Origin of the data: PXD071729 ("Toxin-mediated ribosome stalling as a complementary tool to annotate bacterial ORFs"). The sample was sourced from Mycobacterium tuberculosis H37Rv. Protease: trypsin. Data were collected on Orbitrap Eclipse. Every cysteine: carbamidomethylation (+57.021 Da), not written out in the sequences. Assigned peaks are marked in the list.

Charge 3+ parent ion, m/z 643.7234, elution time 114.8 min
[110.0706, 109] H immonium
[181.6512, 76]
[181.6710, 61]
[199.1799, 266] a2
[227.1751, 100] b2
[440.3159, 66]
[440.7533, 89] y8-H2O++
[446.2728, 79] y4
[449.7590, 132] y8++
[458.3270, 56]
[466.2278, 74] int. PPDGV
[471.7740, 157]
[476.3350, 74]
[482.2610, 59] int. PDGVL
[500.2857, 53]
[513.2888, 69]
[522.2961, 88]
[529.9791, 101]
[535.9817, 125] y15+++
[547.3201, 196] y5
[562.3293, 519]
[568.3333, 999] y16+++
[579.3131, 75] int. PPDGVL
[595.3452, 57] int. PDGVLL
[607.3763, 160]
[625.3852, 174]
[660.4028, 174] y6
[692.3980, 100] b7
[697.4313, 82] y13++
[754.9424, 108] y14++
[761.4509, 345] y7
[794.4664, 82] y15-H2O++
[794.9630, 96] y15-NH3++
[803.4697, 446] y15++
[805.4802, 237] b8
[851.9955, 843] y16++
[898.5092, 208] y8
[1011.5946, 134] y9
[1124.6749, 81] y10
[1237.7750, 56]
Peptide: ILPPDGVLLLHTITGLTR 99%
Elemental formula: C89H153N23O24 | Monoisotopic mass: 1928.1459 Da | Intensity explained: 76% | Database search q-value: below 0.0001 | Protein match: Cyclopropane mycolic acid synthase MmaA2 (mmaA2, Q79FX6) | Species: Mycobacterium tuberculosis | Neutral mass: 1928.148 Da | Residues whose order the peaks leave open: G6-V7, G15-R18